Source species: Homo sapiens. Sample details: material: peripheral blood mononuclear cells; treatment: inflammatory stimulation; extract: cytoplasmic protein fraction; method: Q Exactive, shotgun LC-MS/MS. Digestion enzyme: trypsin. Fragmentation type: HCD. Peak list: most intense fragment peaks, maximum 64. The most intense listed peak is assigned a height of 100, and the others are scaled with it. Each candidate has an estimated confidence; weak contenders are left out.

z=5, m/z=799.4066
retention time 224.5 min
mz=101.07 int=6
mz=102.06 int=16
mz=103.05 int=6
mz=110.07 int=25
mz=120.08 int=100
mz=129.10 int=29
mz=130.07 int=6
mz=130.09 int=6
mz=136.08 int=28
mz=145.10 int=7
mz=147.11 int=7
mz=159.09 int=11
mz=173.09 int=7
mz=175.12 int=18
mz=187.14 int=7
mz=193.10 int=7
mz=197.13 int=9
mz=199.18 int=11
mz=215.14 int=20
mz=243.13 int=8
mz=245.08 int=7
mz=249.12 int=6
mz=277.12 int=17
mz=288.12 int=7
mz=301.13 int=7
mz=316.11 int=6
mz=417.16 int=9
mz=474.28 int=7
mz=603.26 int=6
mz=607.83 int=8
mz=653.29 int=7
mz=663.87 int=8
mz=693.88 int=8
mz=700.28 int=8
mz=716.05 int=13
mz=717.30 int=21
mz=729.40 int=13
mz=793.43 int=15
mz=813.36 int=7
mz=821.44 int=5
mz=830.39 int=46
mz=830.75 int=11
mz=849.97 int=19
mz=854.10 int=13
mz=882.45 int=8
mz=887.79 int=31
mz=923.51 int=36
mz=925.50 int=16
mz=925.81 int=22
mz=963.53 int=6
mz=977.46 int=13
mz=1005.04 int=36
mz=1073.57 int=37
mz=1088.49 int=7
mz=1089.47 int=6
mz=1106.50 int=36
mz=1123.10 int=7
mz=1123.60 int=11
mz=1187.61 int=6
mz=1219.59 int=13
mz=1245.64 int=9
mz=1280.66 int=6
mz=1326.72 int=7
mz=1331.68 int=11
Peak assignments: 175.12: y1 +R, 474.28: y3 +WI, 607.83: y9++, 693.88: y11++ +AT, 729.40: y12++ +A, 793.43: y13++ +Q, 849.97: y14++ +L, 923.51: y15++ +F, 1005.04: y16++ +Y, 1073.57: y17++ +H, 716.05: y17+++, 1123.10: y18++ +V, 1187.61: y19++ +E, 1280.66: y21++ +AD, 854.10: y21+++, 887.79: y22+++ +T, 173.09: b3++ +KSE, 830.39: b7, 977.46: b8 +F, 1106.50: b9 +E, 1219.59: b10 +I, 700.28: b6-NH3, 813.36: b7-NH3, 1088.49: b9-H2O, 1089.47: b9-NH3, 1331.68: parent+++, 187.14: internal-IT-CO, 197.13: internal-IT-H2O, 215.14: internal-IT, 243.13: internal-EI, 245.08: internal-DE, 249.12: internal-FE-CO, 277.12: internal-FE, 288.12: internal-TAD, 301.13: internal-HY, 316.11: internal-ADE, 417.16: internal-TADE, 101.07: immonium Q, 102.06: immonium E, 110.07: immonium H, 120.08: immonium F, 136.08: immonium Y, 159.09: immonium W, 1123.60: y18++ isotope
First choice: KSEEENLFEIITADEVHYFLQAATPKERTEWIR
Assignment confidence: 0.99
Modifications: none
Calculated mass: 3991.9956 Da
Error: +0.3 ppm
Share of listed intensity explained: 78%
Cleavages seen: 19 of 32
Protein: Pleckstrin (PLEK, P08567)
Protein positions: 308-340
Protein's organism: Homo sapiens
Measured neutral mass: 3991.997 Da